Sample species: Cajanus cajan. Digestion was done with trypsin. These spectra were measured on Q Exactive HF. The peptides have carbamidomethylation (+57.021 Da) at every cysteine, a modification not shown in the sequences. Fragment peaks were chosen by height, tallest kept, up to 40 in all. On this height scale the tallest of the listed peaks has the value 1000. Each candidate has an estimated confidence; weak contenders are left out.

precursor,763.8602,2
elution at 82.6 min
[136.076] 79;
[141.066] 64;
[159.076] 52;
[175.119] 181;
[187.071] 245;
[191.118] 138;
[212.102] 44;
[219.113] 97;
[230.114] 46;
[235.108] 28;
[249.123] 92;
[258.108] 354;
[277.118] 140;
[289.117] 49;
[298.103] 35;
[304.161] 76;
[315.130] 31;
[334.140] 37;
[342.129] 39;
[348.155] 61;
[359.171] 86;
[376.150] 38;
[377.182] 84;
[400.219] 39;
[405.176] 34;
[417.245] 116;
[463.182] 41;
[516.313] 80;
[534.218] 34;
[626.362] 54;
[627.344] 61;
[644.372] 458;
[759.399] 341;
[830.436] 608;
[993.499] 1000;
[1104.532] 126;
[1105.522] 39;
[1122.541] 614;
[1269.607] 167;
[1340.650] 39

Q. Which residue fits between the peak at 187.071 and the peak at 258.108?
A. For a gap of 71.037, the match is alanine (A), with residue mass 71.037.

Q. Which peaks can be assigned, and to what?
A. y1 (175.119), y2 (304.161), y3 (417.245), y4 (516.313), y5 (644.372), y6 (759.399), y7 (830.436), y8 (993.499), y9 (1122.541), y10 (1269.607), y11 (1340.650), b2 (187.071), b3 (258.108), b4 (405.176), b5 (534.218), y3-NH3 (400.219), y5-H2O (626.362), y5-NH3 (627.344), y9-H2O (1104.532), y9-NH3 (1105.522), a2 (159.076), a3 (230.114), a4 (377.182), AF-CO internal (191.118), AF internal (219.113), YA internal (235.108), FE-CO internal (249.123), FE internal (277.118), ADQ internal (315.130), DAF internal (334.140), AFE internal (348.155), DAFE internal (463.182), imm. Y (136.076)

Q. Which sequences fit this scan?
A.
1. ADAFEYADQVLER	99%

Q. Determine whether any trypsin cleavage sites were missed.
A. Count: 0.

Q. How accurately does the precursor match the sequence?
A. The mass error is +0.6 ppm, as the calculated m/z is 763.8597.